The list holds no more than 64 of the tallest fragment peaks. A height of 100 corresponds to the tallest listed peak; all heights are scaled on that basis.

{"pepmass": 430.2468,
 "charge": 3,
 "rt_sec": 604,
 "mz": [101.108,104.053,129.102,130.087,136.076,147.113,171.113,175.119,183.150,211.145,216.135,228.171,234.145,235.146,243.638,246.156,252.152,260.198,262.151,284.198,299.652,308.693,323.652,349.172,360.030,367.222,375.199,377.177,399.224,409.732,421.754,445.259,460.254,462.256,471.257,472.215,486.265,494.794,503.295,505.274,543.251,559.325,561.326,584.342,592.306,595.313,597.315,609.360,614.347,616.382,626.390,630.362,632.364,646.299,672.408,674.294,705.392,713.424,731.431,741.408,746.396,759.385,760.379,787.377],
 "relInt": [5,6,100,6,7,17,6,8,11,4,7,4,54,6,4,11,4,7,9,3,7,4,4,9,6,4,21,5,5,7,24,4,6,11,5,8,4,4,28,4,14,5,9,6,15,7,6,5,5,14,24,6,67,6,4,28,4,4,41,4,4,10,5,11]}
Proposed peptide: GDKVAIISKDSR (prob. 90%)
Modified residues: none
Error: +3.0 ppm
Matched intensity: 9%
Bond coverage: 9 of 11
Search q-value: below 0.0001
Source protein: Probable ATP-binding protein YbiT (Celly_2667, F0R9Y9)
Position in protein: 344-355
Order not shown by the fragments: G1-K3
Ions assigned: 175.12 is y1+, 262.15 is y2+, 377.18 is y3+, 505.27 is y4+, 592.31 is y5+, 705.39 is y6+, 445.26 is y8++, 494.79 is y9++, 471.26 is b5+, 584.34 is b6+, 101.11 is immonium K
Another precursor seems to contribute: KVAVLDSK/2 at m/z 430.27, with 147.11 is y1+, 228.17 is b2+, 234.15 is y2+, 349.17 is y3+, 462.26 is y4+, 561.33 is y5+, 626.39 is b6+, 632.36 is y6+, 713.42 is b7+, 731.43 is y7+

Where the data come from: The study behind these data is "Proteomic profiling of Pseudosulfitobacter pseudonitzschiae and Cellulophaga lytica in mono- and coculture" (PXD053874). The study covers Cellulophaga lytica and Pseudosulfitobacter pseudonitzschiae. Sample conditions: material: cells from agar colonies; medium: RMAR agar (1.2% agar). Cleavage enzyme: trypsin. Spectra from Orbitrap Exploris 480, fragmentation method HCD.